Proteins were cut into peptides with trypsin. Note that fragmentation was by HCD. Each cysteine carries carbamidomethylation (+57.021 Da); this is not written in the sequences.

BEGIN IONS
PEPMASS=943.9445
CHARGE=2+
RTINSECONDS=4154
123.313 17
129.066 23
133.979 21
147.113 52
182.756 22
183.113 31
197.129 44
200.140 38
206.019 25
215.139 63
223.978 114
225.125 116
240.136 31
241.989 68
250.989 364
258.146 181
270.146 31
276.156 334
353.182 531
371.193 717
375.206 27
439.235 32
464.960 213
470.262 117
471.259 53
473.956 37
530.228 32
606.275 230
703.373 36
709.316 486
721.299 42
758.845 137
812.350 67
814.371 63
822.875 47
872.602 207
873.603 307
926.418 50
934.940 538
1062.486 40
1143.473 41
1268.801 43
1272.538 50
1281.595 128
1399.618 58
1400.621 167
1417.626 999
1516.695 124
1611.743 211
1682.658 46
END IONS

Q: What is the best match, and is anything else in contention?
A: ELQVPEENRADSQDEK
Estimated probability: 99%

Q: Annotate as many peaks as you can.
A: 147.11 [y1 +K]; 276.16 [y2 +E]; 606.28 [y5 +SQD]; 721.30 [y6 +D]; 1062.49 [y9 +NRA]; 1417.63 [y12 +PEE]; 709.32 [y12^2+]; 1516.70 [y13 +V]; 758.85 [y13^2+]; 822.88 [y14^2+ +Q]; 371.19 [b3 +ELQ]; 470.26 [b4 +V]; 1281.60 [b11]; 1611.74 [b14 +SQD]; 258.15 [y2-H2O]; 1399.62 [y12-H2O]; 814.37 [y14-NH3^2+]; 225.13 [b2-H2O]; 353.18 [b3-H2O]; 215.14 [a2]; 934.94 [p-H2O^2+]; 197.13 [internal VP]

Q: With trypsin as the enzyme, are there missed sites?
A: The enzyme failed to cut after R9, giving a count of 1.